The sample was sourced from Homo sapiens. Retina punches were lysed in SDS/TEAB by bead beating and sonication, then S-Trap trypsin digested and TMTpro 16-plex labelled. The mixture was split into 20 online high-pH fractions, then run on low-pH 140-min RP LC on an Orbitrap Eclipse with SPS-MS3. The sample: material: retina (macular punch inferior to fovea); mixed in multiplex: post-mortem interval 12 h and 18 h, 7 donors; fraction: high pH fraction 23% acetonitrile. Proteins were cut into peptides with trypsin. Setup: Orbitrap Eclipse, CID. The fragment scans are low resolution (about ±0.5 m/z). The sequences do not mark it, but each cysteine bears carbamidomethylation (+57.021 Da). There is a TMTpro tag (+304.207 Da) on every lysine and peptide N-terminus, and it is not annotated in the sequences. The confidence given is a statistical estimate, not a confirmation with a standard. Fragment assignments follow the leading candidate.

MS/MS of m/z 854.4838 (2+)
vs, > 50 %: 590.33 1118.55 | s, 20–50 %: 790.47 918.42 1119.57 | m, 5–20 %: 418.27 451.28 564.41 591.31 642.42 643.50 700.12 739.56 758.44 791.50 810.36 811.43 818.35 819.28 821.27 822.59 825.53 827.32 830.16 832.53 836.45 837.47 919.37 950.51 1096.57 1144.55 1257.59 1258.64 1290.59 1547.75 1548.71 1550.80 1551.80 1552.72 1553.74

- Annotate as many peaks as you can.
  451.28 [y1], 564.41 [y2], 790.47 [y4], 950.51 [y5], 1118.55 [y7], 1290.59 [y9], 418.27 [b1], 590.33 [b3], 758.44 [b5], 918.42 [b6], 1144.55 [b8], 1257.59 [b9], 591.31 [b3 M+1], 791.50 [y4 M+1], 919.37 [b6 M+1], 1119.57 [y7 M+1], 1258.64 [b9 M+1]

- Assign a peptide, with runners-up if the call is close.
  LGDPACPEIK - 0.99